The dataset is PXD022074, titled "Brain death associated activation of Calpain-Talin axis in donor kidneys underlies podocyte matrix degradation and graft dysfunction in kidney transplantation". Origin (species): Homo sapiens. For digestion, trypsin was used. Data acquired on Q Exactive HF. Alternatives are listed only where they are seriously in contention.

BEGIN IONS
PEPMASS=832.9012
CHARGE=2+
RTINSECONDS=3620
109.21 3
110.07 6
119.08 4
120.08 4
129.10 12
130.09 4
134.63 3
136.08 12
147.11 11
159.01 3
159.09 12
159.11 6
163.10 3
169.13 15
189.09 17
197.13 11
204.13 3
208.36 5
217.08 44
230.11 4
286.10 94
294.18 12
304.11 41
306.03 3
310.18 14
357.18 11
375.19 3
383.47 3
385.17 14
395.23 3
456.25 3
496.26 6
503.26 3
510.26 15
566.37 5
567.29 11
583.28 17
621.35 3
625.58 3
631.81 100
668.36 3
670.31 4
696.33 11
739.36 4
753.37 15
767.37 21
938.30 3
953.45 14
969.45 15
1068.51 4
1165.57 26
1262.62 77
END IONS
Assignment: SESVPPVTDWAWYK (almost certain)
Calculated monoisotopic mass: 1663.7882 Da; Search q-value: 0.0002; Observed mass: 1663.788 Da; Residues the ladder does not order: S1-E2, T8-D9
Fragment ions: y10^2+ 631.81 | b3-18 286.10 | y10 1262.62 | b2 217.08 | b3 304.11 | y9 1165.57 | y9^2+ 583.28 | a2 189.09 | y7 969.45 | int PPVTD 510.26 | int VP-28 169.13 | y5 753.37 | y2 310.18 | b4-18 385.17 | int VPP 294.18 | y1-18 129.10 | imm Y 136.08 | imm W 159.09 | y4 567.29 | int VP 197.13 | y1 147.11 | int PPVTDW 696.33 | y3 496.26 | y8 1068.51 | y1-17 130.09 | int PPVT 395.23